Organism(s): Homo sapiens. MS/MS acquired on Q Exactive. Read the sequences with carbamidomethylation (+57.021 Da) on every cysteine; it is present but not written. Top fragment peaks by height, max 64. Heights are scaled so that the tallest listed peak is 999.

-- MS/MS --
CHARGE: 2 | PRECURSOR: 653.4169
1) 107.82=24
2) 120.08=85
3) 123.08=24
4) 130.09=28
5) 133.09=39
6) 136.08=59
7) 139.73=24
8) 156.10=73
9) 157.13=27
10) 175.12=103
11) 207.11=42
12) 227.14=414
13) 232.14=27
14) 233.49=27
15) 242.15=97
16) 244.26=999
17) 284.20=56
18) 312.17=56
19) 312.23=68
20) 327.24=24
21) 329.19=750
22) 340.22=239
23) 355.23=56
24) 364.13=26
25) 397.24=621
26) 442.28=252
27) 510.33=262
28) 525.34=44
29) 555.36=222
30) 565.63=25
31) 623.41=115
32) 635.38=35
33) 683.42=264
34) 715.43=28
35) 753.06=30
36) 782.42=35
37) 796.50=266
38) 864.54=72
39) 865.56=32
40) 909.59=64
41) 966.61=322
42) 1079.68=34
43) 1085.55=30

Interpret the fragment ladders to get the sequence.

The precursor ion at m/z 653.4169 carries charge 2+, so its neutral mass is 1304.819 Da.

y ladder (C-terminus first), start = water + proton (19.018):
y1 175.12: +156.10 = R
y2 232.14: +57.02 = G
y3 329.19: +97.05 = P
y4 442.28: +113.09 = L/I
y5 555.36: +113.08 = L/I
y6 683.42: +128.06 = Q
y7 796.50: +113.08 = L/I
y8 909.59: +113.09 = L/I
y9 966.61: +57.02 = G
From the last y ion to the intact peptide (MH+): 339.22 = unidentified residues

b ions: N-terminus first, starting mass one proton (1.007):
b1 156.10: +155.09 = L/I with the terminal +42.01
b2 227.14: +71.04 = A
b3 340.22: +113.08 = L/I
b4 397.24: +57.02 = G
b5 510.33: +113.09 = L/I
b6 623.41: +113.08 = L/I

Assigned peptide [Acetyl]-LALGLLQLLPGR, theoretical mass 1304.818 Da. The masses do not tell L from I, so that choice is not read from the ladders.

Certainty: very high, 99%
Peaks accounted for: y1 (175.12); y2 (232.14); y3 (329.19); y4 (442.28); y5 (555.36); y6 (683.42); y7 (796.50); y8 (909.59); y9 (966.61); b1 (156.10); b2 (227.14); b3 (340.22); b4 (397.24); b5 (510.33); b6 (623.41); y3-NH3 (312.17); a3 (312.23); int LQ (242.15); int LGL (284.20); int LLQ (355.23)